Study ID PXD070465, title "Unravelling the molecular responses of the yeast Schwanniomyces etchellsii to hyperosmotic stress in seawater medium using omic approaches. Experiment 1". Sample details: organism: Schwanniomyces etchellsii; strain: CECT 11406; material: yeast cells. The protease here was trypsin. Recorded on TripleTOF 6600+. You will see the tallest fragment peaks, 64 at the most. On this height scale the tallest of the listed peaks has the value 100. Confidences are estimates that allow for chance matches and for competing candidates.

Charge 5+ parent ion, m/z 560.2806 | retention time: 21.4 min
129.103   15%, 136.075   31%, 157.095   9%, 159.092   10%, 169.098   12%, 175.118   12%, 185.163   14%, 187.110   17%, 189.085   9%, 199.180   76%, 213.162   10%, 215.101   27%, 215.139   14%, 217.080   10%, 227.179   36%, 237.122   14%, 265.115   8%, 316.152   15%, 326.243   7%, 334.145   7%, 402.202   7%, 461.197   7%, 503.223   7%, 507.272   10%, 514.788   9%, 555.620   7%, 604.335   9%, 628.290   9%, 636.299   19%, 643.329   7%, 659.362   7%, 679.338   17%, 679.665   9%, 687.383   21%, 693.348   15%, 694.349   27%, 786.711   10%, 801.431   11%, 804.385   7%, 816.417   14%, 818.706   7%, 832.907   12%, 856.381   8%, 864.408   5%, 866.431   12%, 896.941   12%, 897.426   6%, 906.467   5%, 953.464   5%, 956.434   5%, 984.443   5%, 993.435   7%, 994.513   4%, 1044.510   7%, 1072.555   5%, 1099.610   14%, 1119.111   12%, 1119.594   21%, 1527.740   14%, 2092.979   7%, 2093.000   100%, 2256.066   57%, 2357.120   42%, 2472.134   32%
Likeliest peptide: IIVDTYGGWGAHGGGAFSGKDFSKVDR
Estimated confidence: near certain, 99%
Calculated mass: 2796.3620 Da; Error: +1.7 ppm; Explained intensity: 60%; Backbone bonds with an ion: 14 of 26; Precursor neutral mass: 2796.367 Da; Residues the ladder does not order: G8-W9, G10-A11, G13-A16, F17-G19, D21-F22, S23-D26
Matched peaks:
136.08 imm(Y)
159.09 imm(W)
175.12 y1
189.09 int. DT-CO
199.18 a2
215.10 int. VD
217.08 int. DT
227.18 b2
316.15 int. VDT
326.24 b3
555.62 y16³⁺
604.34 y5
643.33 y11²⁺
679.34 y20³⁺
687.38 b6-H2O
832.91 y16²⁺
866.43 y7
896.94 y18²⁺
994.51 y8
1044.51 b10-H2O
1527.74 y15
2093.00 y21
2256.07 y22
2357.12 y23
2472.13 y24